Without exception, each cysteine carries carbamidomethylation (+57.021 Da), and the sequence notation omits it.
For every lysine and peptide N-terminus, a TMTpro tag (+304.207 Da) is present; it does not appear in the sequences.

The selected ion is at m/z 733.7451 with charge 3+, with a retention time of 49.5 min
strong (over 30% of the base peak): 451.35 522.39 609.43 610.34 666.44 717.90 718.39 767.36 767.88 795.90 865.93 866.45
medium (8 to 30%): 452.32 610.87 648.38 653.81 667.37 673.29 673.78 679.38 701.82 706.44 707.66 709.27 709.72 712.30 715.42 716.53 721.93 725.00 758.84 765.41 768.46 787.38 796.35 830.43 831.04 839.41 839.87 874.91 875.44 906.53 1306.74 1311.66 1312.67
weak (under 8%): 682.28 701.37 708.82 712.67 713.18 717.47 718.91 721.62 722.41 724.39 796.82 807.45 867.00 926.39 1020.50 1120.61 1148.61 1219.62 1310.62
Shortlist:
1) STSVNLNQASGAVGSAK (confidence 99%)
Formula: C80[13C]14H161N23[15N]4O32
Theoretical neutral mass: 2198.2152 Da
Precursor error: -0.8 ppm
Intensity explained: 56%
Backbone bonds with an ion: 11 of 16
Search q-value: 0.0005
Protein: HEAT repeat-containing protein 5B (HEATR5B, Q9P2D3)
Protein's organism: Homo sapiens
Residues the ladder does not order: S1-V4, N5-L6, G11-A12
Interpreted peaks: y1 451.35, y1 iso1 452.32, y2 522.39, y3 609.43, y4-H2O 648.38, b10(2+) 653.81, y4 666.44, y4 iso1 667.37, b4 679.38, b12(2+) 717.90, y5 765.41, b13(2+) 767.36, b14(2+) 795.90, b15-H2O(2+) 830.43, b15(2+) 839.41, b16-H2O(2+) 865.93, b16(2+) 874.91, b6 906.53, b7 1020.50, b8 1148.61, b9 1219.62, b10 1306.74

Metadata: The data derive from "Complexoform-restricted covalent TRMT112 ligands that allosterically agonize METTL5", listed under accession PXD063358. Organism of origin: Homo sapiens. Experimental condition: strain: Ramos; material: cells; extract: streptavidin enrichment of probe-labelled proteins (protein-directed ABPP); method: TMT multiplex, MS3, Orbitrap; multiplexed conditions: DMSO or competitors FWG-1A, FWG-1B, FWG-2A, FWG-2B (50 µM, 3 h) followed by alkyne probes FWG-3A, FWG-3B, FWG-4A, FWG-4B (10 µM, 1 h); fraction: 08. Proteolysis: trypsin. Note that fragmentation was by CID. Expect fragment mass errors of up to 0.5 m/z.